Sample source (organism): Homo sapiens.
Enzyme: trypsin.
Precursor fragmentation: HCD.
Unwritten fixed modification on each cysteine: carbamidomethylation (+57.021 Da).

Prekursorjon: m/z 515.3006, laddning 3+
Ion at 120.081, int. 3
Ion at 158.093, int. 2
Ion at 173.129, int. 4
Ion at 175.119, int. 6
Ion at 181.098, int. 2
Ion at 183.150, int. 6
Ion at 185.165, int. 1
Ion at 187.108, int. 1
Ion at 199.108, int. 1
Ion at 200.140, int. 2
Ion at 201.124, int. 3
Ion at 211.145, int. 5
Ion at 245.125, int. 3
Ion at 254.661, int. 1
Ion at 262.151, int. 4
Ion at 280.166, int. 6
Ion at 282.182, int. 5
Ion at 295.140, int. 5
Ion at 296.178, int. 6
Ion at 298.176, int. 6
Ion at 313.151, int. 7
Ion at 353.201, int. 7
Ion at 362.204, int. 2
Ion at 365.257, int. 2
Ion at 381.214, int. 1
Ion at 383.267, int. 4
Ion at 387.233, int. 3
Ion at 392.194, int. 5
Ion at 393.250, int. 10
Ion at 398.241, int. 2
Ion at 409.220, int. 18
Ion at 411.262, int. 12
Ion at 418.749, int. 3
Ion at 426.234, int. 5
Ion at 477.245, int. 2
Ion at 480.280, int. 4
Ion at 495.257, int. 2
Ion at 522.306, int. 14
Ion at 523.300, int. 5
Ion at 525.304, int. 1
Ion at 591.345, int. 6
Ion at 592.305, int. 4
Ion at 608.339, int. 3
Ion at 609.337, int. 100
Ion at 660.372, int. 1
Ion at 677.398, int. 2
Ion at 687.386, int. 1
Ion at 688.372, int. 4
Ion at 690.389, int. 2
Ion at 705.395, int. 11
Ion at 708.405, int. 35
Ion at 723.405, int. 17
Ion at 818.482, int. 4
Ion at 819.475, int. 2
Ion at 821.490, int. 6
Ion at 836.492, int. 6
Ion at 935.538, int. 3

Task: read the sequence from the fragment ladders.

Converting the precursor at m/z 515.3006 (3+) to neutral mass gives 1542.880 Da.

y-ion series, C-terminus onward, starting at 19.018 (water plus a proton):
y1 175.119: +156.101 = R
y2 262.151: +87.032 = S
y3 409.220: +147.069 = F
y4 522.306: +113.086 = L/I
y5 609.337: +87.031 = S
y6 708.405: +99.068 = V
y7 821.490: +113.085 = L/I
The last y ion falls 722.40 short of MH+, which corresponds to a gap that this step does not resolve

b ladder as read from the N-terminus, with a proton (1.007) as the base:
b2 211.145: +210.138 = a gap that could be L/I + P
b3 298.176: +87.031 = S
b4 411.262: +113.086 = L/I
b 723.405: +312.143 = a gap that this step does not resolve
b 836.492: +113.087 = L/I

From these steps alone: (210.138 Da)SL(312.143 Da)LVSLFSR. L = Leu or Ile.

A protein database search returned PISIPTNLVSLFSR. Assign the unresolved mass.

- PI: calculated 210.137, observed 210.138
- PTN: calculated 312.143, observed 312.143
Peptide mass: 1542.877 Da (calculated).

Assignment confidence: high
Fragment annotation:
609.337: y(5)
708.405: y(6)
409.220: y(3)
723.405: b(7)
522.306: y(4)
411.262: b(4)
705.395: b(7)-H2O
393.250: b(4)-H2O
313.151: internal PTN
183.150: a(2)
298.176: b(3)
280.166: b(3)-H2O
821.490: y(7)
175.119: y(1)
836.492: b(8)
591.345: b(6)-H2O
426.234: internal IPTN
295.140: internal PTN-H2O
392.194: y(3)-NH3
211.145: b(2)
592.305: y(5)-NH3
383.267: a(4)
262.151: y(2)
173.129: internal IS-CO
818.482: b(8)-H2O
245.125: y(2)-NH3
201.124: internal IS
120.081: imm F
690.389: y(6)-H2O
158.093: y(1)-NH3
181.098: internal PT-H2O
525.304: internal PTNLV
199.108: internal PT
187.108: internal VS